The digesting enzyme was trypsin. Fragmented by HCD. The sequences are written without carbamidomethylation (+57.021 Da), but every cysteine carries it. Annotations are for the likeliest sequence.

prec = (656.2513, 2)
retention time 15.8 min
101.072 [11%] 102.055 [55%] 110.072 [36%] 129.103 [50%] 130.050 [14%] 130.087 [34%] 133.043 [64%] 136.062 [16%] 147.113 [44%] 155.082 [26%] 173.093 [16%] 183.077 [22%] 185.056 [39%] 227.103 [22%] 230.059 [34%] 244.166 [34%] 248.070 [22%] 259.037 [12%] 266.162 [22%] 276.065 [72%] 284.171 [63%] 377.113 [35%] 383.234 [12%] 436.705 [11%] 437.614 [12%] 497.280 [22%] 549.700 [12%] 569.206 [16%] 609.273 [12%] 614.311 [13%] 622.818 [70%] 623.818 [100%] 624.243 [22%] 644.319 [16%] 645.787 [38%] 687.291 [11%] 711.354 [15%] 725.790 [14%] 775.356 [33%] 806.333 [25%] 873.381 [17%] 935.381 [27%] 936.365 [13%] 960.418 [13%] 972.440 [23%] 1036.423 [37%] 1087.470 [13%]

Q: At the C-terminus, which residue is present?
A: Lysine [K].

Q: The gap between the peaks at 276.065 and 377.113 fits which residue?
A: Gap of 101.048 observed, consistent with residue mass 101.048 for threonine (T).

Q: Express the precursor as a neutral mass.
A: 1310.488 Da, calculated as (m/z − 1.00728) × 2.

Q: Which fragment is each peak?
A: b2 at 276.065, a1 at 133.043, y2 at 284.171, y1-H2O at 129.103, y1 at 147.113, y8 at 1036.423, Imm-H at 110.072, b3 at 377.113, y1-NH3 at 130.087, y6 at 775.356, y7 at 935.381, y8-CH4SO at 972.440, y4 at 497.280, a2 at 248.070, y2-H2O at 266.162, y5 at 644.319, y6-CH4SO at 711.354, y9-CH4SO at 1087.470, y3 at 383.234

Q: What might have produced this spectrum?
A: CDTCMM[+15.9949]NVHK, probability 90%; alternatively CDTCM[+15.9949]MNVHK, probability 10%